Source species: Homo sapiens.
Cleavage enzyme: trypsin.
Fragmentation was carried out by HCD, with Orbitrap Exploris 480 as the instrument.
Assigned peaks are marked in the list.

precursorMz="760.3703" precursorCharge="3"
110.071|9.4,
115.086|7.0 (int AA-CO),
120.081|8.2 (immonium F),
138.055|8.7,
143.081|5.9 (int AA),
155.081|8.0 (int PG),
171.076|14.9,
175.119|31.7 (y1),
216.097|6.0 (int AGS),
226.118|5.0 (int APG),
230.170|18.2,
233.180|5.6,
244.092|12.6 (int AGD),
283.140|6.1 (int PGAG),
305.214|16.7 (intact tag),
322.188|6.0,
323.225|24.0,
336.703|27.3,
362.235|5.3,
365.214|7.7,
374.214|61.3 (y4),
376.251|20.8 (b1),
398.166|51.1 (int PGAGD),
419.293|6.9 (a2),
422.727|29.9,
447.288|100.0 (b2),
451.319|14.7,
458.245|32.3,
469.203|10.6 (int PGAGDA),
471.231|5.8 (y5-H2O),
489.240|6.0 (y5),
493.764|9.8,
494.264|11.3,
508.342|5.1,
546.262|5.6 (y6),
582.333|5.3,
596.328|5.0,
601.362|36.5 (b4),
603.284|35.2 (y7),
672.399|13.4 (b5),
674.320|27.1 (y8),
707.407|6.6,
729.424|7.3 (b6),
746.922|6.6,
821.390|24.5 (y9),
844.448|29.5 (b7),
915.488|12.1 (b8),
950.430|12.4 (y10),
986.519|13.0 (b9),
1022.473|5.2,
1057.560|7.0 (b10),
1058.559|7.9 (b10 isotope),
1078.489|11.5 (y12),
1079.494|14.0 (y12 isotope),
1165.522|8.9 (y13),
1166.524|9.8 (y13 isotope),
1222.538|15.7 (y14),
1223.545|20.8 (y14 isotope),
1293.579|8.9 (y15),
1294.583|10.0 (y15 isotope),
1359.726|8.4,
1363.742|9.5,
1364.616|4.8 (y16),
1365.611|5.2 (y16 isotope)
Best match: (tmtpro)-AAPGAGDAAAGSGAEFAGGDGAAR, 99%
Chemical formula: C88[13C]7H148N28[15N]2O35; Precursor mass error: -0.4 ppm; Cleavages seen: 19 of 23; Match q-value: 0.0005; Protein match: Long-chain fatty acid transport protein 3 (SLC27A3, Q5K4L6); Protein's organism: Homo sapiens; Neutral mass: 2278.089 Da